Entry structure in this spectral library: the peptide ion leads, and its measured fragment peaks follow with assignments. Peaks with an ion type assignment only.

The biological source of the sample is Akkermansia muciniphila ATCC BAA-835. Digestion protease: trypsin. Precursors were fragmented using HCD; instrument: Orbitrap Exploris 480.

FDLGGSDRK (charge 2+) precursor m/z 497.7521
<peaks>
- 120.0807 (50) "Imm-F"
- 129.1021 (6) "y1-H2O"
- 130.0861 (2) "y1-NH3"
- 147.1127 (5) "y1"
- 171.1124 (3) "int(LG)"
- 235.1075 (22) "a2"
- 263.1025 (40) "b2"
- 303.2137 (10) "y2"
- 310.1613 (8) "y6 2+"
- 366.7035 (33) "y7 2+"
- 376.1872 (2) "b3"
- 418.2413 (2) "y3"
- 424.2166 (11) "y8 2+"
- 488.7439 (5) "prec-H2O 2+"
- 505.2729 (5) "y4"
- 562.2944 (21) "y5"
- 601.3056 (4) "y6-H2O"
- 602.2879 (4) "y6-NH3"
- 619.3156 (100) "y6"
- 715.3795 (2) "y7-NH3"
- 732.3995 (49) "y7"
- 829.4161 (2) "y8-H2O"
- 847.4274 (27) "y8"
</peaks>
Probability: 99%